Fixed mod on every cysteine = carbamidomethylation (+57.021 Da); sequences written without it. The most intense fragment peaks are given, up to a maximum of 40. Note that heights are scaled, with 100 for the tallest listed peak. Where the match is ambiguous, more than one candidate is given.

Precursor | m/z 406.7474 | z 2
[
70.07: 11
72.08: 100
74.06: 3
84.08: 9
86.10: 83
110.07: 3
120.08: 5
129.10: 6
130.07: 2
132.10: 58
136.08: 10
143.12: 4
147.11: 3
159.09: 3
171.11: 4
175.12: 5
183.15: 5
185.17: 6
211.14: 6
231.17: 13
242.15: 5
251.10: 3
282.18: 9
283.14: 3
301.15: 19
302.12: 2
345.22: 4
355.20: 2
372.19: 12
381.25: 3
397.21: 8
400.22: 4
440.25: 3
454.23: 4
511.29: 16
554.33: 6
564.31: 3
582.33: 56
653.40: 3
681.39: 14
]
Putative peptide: KGDPLAVL (confidence 0.95)
Calculated mass: 811.4804 Da; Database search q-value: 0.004; Organism: Sordaria macrospora; Precursor neutral mass: 811.480 Da
Ion assignments: 72.08 = imm. V, 86.10 = imm. L/I, 132.10 = y(1), 582.33 = b(6), 301.15 = b(3), 511.29 = b(5), 681.39 = b(7), 231.17 = y(2), 70.07 = imm. P, 84.08 = imm. K-NH3, 282.18 = internal PLA, 397.21 = internal DPLA, 554.33 = a(6), 211.14 = internal PL, 183.15 = internal PL-CO, 171.11 = internal AV, 143.12 = internal AV-CO, 653.40 = a(7), 283.14 = b(3)-H2O, 564.31 = b(6)-H2O, 381.25 = internal PLAV

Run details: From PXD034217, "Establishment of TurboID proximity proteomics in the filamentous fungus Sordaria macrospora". The sample originates from Sordaria macrospora. The study establishes TurboID-based proximity labeling (BioID) in the filamentous fungus Sordaria macrospora, using the STRIPAK complex interactor SCI1 as bait. Four biological replicates of a deletion strain complemented with SCI1-TurboID and four of a control strain expressing free TurboID were biotin-boosted, and biotinylated proteins were affinity-enriched and quantified label-free. Conditions of this sample: material: mycelium; medium: Sordaria Westergaard's medium with 50 nM biotin and 40 mg/L arginine; time: 4 days growth; treatment: biotin boost 10 µM, 30 min; extract: biotin affinity purification (Strep-Tactin). Enzyme: trypsin. Acquisition was done on Q Exactive HF. Where isotope peaks gave a fragment's charge, it was converted to its singly charged m/z.